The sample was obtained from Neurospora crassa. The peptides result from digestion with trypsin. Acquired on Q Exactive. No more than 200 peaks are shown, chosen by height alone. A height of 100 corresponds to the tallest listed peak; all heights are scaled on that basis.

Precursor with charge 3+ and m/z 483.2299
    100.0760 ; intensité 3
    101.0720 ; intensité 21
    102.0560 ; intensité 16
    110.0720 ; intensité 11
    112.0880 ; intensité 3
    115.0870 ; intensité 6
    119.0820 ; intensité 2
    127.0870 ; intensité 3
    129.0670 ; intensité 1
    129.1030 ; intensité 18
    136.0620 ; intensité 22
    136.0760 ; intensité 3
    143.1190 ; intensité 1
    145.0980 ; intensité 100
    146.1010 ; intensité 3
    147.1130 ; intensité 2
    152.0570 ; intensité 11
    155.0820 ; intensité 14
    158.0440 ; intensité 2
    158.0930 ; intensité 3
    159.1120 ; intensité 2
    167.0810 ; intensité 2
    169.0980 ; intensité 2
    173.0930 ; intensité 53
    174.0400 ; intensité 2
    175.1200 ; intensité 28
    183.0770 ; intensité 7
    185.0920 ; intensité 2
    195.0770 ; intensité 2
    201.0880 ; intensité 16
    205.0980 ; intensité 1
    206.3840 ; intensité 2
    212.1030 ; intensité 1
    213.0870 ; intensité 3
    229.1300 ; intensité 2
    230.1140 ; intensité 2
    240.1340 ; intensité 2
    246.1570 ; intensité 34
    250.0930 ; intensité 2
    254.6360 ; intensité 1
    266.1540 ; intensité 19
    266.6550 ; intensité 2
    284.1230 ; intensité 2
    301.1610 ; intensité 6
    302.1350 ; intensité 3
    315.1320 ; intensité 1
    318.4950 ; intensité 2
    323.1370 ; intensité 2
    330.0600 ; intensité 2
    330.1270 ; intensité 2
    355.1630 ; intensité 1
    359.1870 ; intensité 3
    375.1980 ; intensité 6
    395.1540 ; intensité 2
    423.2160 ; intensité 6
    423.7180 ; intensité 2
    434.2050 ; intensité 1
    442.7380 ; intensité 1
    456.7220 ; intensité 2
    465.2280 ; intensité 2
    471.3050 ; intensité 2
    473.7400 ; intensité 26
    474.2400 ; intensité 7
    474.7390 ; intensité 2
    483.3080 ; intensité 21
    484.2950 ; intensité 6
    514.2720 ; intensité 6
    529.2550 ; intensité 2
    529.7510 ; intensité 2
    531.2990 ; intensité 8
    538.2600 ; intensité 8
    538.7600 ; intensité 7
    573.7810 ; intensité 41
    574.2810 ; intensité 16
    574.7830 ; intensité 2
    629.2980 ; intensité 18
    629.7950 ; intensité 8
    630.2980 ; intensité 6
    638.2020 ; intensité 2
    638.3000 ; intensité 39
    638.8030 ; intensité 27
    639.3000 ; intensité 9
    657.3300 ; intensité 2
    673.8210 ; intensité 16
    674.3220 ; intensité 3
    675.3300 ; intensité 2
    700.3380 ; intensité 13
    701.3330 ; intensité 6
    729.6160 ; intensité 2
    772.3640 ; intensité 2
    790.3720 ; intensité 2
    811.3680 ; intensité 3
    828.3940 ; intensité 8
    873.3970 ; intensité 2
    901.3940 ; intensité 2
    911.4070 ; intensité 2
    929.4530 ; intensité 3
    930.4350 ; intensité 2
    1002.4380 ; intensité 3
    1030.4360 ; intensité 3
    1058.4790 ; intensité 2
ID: TAEAETQADREAR, near certain
Molecular formula: C56H94N20O25
Calculated mass: 1446.6699 Da
Precursor mass error: -1.4 ppm
Share of listed intensity explained: 76%
Bond coverage: 11 of 12
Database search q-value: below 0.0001
Source protein: Sterol 24-C-methyltransferase erg-4 (erg-4, Q9P3R1)
Organism: Neurospora crassa
Precursor neutral mass: 1446.668 Da
Residues the ladder does not order: A8-D9
Peak identities: 175.1200 y1, 246.1570 y2, 375.1980 y3, 531.2990 y4, 266.1540 y4(2+), 359.1870 y6(2+), 423.2160 y7(2+), 473.7400 y8(2+), 538.2600 y9(2+), 573.7810 y10(2+), 638.3000 y11(2+), 673.8210 y12(2+), 173.0930 b2, 302.1350 b3, 158.0930 y1-NH3, 229.1300 y2-NH3, 514.2720 y4-NH3, 629.2980 y5-NH3, 700.3380 y6-NH3, 828.3940 y7-NH3, 929.4530 y8-NH3, 465.2280 y8-NH3(2+), 1058.4790 y9-NH3, 529.2550 y9-H2O(2+), 529.7510 y9-NH3(2+), 155.0820 b2-H2O, 284.1230 b3-H2O, 355.1630 b4-H2O, 145.0980 a2, 183.0770 internal AE-H2O, 201.0880 internal AE, 212.1030 internal TQ-H2O, 230.1140 internal TQ, 315.1320 internal QAD, 101.0720 imm(Q), 102.0560 imm(E), 112.0880 imm(R-NH3), 146.1010 a2 iso1, 266.6550 y4(2+) iso1, 423.7180 y7(2+) iso1, 474.2400 y8(2+) iso1, 474.7390 y8(2+) iso2, 538.7600 y9(2+) iso1, 574.2810 y10(2+) iso1, 574.7830 y10(2+) iso2, 630.2980 y5-NH3 iso1, 638.8030 y11(2+) iso1, 639.3000 y11(2+) iso2, 674.3220 y12(2+) iso1